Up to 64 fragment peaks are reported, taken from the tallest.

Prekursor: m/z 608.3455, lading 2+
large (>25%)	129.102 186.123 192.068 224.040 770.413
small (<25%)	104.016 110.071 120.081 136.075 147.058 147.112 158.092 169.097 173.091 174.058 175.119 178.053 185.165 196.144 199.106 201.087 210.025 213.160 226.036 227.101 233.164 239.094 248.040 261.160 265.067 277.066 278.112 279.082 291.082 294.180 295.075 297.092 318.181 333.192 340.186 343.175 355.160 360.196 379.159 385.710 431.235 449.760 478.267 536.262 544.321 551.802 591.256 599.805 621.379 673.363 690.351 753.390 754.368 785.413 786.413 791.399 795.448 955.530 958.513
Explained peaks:
175.119	y1 +R
360.196	y3 +GQ
431.235	y4 +A
544.321	y5 +I
673.363	y6 +E
770.413	y7 +P
385.710	y7²⁺
449.760	y8²⁺ +K
955.530	y9 +G
478.267	y9²⁺
551.802	y10²⁺ +F
261.160	b2 +LF
318.181	b3 +G
158.092	y1-NH3
343.175	y3-NH3
753.390	y7-NH3
233.164	a2
333.192	FGK internal
340.186	PEI internal
120.081	imm(F)
Putative peptide: LFGKPEIAGQR, probability 99%
PTMs: none
Formula: C55H90N16O15
Precursor mass error: -0.6 ppm
Neutral mass: 1214.676 Da
Order not fixed by the main ion series: G9-Q10

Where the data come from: Digestion was done with trypsin. The instrument used was Q Exactive HF.